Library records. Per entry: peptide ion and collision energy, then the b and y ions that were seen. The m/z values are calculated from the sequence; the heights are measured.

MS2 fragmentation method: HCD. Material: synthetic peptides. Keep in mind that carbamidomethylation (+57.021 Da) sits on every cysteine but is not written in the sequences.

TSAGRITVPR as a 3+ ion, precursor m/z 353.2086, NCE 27
- 175.119:12.3 <y1>
- 189.087:3.6 <b2>
- 237.127:0.6 <b5²⁺>
- 272.172:6.9 <y2>
- 371.240:3.0 <y3>
- 399.751:20.3 <y7²⁺>
- 435.269:71.5 <y8²⁺>
- 472.288:5.2 <y4>
- 478.785:100.0 <y9²⁺>
- 585.372:4.4 <y5>
- 687.378:0.9 <b7>

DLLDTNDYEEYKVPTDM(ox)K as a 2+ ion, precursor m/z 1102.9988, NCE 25
- 147.113:0.8 <y1>
- 229.118:10.4 <b2>
- 294.148:36.6 <y2>
- 342.202:3.9 <b3>
- 409.175:4.4 <y3>
- 457.229:4.7 <b4>
- 510.223:2.0 <y4>
- 558.277:4.7 <b5>
- 607.276:100.0 <y5>
- 672.320:1.5 <b6>
- 706.344:18.1 <y6>
- 709.829:0.9 <y11²⁺>
- 767.343:0.8 <y12²⁺>
- 787.347:7.9 <b7>
- 824.364:2.7 <y13²⁺>
- 834.439:9.2 <y7>
- 874.888:16.5 <y14²⁺>
- 932.401:12.6 <y15²⁺>
- 950.410:4.4 <b8>
- 988.943:8.8 <y16²⁺>
- 997.502:8.9 <y8>
- 1029.946:0.5 <b17²⁺>
- 1045.485:5.8 <y17²⁺>
- 1079.453:3.9 <b9>
- 1126.545:6.5 <y9>
- 1208.495:5.9 <b10>
- 1255.588:6.5 <y10>
- 1371.559:6.0 <b11>
- 1418.651:9.1 <y11>
- 1499.654:4.3 <b12>
- 1533.678:3.2 <y12>
- 1598.722:38.0 <b13>
- 1647.721:2.3 <y13>
- 1695.775:0.7 <b14>
- 1748.768:1.4 <y14>
- 1796.823:0.9 <b15>
- 1863.795:0.9 <y15>
- 1911.849:10.9 <b16>

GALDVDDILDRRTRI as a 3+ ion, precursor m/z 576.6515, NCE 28
- 129.066:22.6 <b2>
- 132.102:0.8 <y1>
- 242.150:22.5 <b3>
- 273.180:2.1 <y4²⁺>
- 351.230:95.5 <y5²⁺>
- 357.177:25.1 <b4>
- 389.251:1.7 <y3>
- 408.744:1.4 <y6²⁺>
- 456.245:8.7 <b5>
- 465.286:5.9 <y7²⁺>
- 521.828:52.4 <y8²⁺>
- 579.341:55.1 <y9²⁺>
- 636.855:36.7 <y10²⁺>
- 670.352:1.7 <b12²⁺>
- 686.389:36.6 <y11²⁺>
- 743.902:100.0 <y12²⁺>
- 799.383:2.8 <b8>
- 800.444:39.8 <y13²⁺>
- 1027.494:3.6 <b10>

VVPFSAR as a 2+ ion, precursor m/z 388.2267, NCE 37
- 175.119:49.4 <y1>
- 199.144:12.0 <b2>
- 246.156:5.7 <y2>
- 289.158:19.5 <y5²⁺>
- 333.188:58.0 <y3>
- 480.257:100.0 <y4>
- 577.309:75.2 <y5>

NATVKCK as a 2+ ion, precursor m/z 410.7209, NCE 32
- 147.113:28.0 <y1>
- 186.087:35.3 <b2>
- 267.657:2.3 <y4²⁺>
- 287.135:6.2 <b3>
- 307.143:100.0 <y2>
- 318.181:24.6 <y5²⁺>
- 353.699:24.3 <y6²⁺>
- 435.238:68.8 <y3>
- 534.307:39.0 <y4>
- 635.354:92.9 <y5>
- 706.392:24.1 <y6>

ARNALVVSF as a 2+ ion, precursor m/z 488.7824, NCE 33
- 166.086:91.7 <y1>
- 207.116:19.0 <b4²⁺>
- 253.118:69.3 <y2>
- 313.193:3.4 <b6²⁺>
- 413.226:7.0 <b4>
- 526.310:39.6 <b5>
- 625.378:100.0 <b6>
- 724.446:60.3 <b7>
- 811.478:17.3 <b8>

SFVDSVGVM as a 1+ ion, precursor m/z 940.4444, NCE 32
- 150.058:9.9 <y1>
- 235.108:100.0 <b2>
- 249.127:10.4 <y2>
- 306.148:7.3 <y3>
- 334.176:39.7 <b3>
- 405.217:6.2 <y4>
- 449.203:40.9 <b4>
- 536.235:24.9 <b5>
- 635.304:7.8 <b6>
- 692.325:18.5 <b7>

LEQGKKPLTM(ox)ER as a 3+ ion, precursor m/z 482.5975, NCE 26
- 175.119:3.0 <y1>
- 243.134:45.4 <b2>
- 371.193:7.5 <b3>
- 381.694:20.9 <y6²⁺>
- 445.742:7.2 <y7²⁺>
- 447.774:2.4 <b8²⁺>
- 451.197:2.4 <y3>
- 538.300:38.4 <y9²⁺>
- 552.245:13.6 <y4>
- 602.329:100.0 <y10²⁺>
- 666.851:42.2 <y11²⁺>
- 684.404:5.1 <b6>
- 762.381:14.5 <y6>

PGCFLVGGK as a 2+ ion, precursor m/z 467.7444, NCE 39
- 147.113:95.6 <y1>
- 155.081:65.3 <b2>
- 204.134:47.1 <y2>
- 261.156:100.0 <y3>
- 315.112:43.4 <b3>
- 360.224:49.0 <y4>
- 462.181:27.8 <b4>
- 473.308:18.3 <y5>
- 575.265:10.2 <b5>
- 620.377:17.6 <y6>
- 780.407:9.4 <y7>
- 837.429:30.4 <y8>

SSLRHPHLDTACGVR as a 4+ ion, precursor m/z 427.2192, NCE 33
- 137.597:0.5 <y2²⁺>
- 166.108:1.5 <y3²⁺>
- 175.071:2.0 <b2>
- 175.119:31.7 <y1>
- 246.123:9.9 <y4²⁺>
- 274.187:9.2 <y2>
- 291.161:2.1 <b5²⁺>
- 310.175:0.5 <b8³⁺>
- 331.209:79.4 <y3>
- 339.688:0.8 <b6²⁺>
- 348.518:10.8 <b9³⁺>
- 382.200:2.4 <b10³⁺>
- 408.217:46.5 <b7²⁺>
- 444.257:18.1 <b4>
- 446.221:0.7 <y8²⁺>
- 464.759:20.5 <b8²⁺>
- 491.239:100.0 <y4>
- 511.269:0.6 <y13³⁺>
- 522.273:89.7 <b9²⁺>
- 540.279:1.6 <y14³⁺>
- 562.277:6.5 <y5>
- 572.797:20.5 <b10²⁺>
- 581.315:39.1 <b5>
- 608.315:8.8 <b11²⁺>
- 663.324:0.5 <y6>
- 678.368:3.0 <b6>
- 778.351:0.4 <y7>
- 815.427:8.9 <b7>
- 1043.538:0.5 <b9>

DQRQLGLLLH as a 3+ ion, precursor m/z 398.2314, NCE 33
- 156.077:100.0 <y1>
- 191.626:1.2 <y3²⁺>
- 200.601:1.7 <b3²⁺>
- 244.093:3.6 <b2>
- 248.168:2.0 <y4²⁺>
- 264.630:5.6 <b4²⁺>
- 269.161:29.9 <y2>
- 276.679:0.3 <y5²⁺>
- 321.172:0.9 <b5²⁺>
- 349.683:0.5 <b6²⁺>
- 382.245:17.6 <y3>
- 400.194:14.7 <b3>
- 475.301:3.6 <y8²⁺>
- 495.329:4.9 <y4>
- 528.253:19.7 <b4>
- 539.330:0.4 <y9²⁺>
- 552.350:12.6 <y5>
- 641.337:0.8 <b5>
- 665.434:1.0 <y6>
- 698.358:4.2 <b6>
- 811.442:0.7 <b7>
- 924.526:0.2 <b8>